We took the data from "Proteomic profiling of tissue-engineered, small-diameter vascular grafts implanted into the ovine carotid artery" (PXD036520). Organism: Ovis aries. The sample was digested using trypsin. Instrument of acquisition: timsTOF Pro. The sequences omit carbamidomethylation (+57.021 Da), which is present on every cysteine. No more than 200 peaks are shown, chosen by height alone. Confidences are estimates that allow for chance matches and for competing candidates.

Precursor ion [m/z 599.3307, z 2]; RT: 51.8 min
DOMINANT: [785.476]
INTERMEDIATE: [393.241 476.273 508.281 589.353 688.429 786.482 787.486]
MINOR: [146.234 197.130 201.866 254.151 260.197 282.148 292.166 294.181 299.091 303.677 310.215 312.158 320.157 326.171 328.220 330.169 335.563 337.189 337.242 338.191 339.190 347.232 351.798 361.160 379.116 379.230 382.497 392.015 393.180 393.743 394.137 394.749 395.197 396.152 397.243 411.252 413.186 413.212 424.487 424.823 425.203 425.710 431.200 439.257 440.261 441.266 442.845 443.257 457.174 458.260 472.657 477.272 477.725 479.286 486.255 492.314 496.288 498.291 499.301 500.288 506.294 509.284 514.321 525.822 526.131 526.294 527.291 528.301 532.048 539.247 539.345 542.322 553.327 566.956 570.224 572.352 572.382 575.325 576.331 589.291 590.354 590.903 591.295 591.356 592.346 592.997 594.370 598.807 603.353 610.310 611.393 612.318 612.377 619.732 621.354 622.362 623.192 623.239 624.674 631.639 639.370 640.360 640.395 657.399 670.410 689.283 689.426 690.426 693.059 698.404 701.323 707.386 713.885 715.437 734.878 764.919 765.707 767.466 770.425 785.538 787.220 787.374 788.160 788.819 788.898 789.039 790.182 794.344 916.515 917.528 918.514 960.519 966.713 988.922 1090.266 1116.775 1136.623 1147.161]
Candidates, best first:
* [-17.0265]-QGLMPVLESLK, 0.99
Formula: C54H92N12O16S; Calculated mass: 1196.6475 Da; Mass error: -0.5 ppm; Matched intensity: 63%; Backbone bonds with an ion: 7 of 10; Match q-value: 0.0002; Protein match: Apolipoprotein A1 (APOA1, A0AC11CS51); Taxon: Ovis aries
Labelled peaks: PV internal (197.130) | a3 (254.151) | y2 (260.197) | b3 (282.148) | PVL internal (310.215) | LES-H2O internal (312.158) | LES internal (330.169) | y3 (347.232) | y7^2 (393.241) | y7^2+i (393.743) | b4-NH3 (396.152) | b4 (413.186) | PVLE internal (439.257) | PVLE internal+i (440.261) | y4-H2O (458.260) | y4 (476.273) | y4+i (477.272) | y9-H2O^2 (506.294) | y5 (589.353) | y5+i (590.354) | b6-H2O (591.295) | y5+2i (591.356) | PVLESL internal (639.370) | y6-H2O (670.410) | y6 (688.429) | y7-H2O (767.466) | y7 (785.476) | y7+i (786.482) | y7+2i (787.486) | y8 (916.515)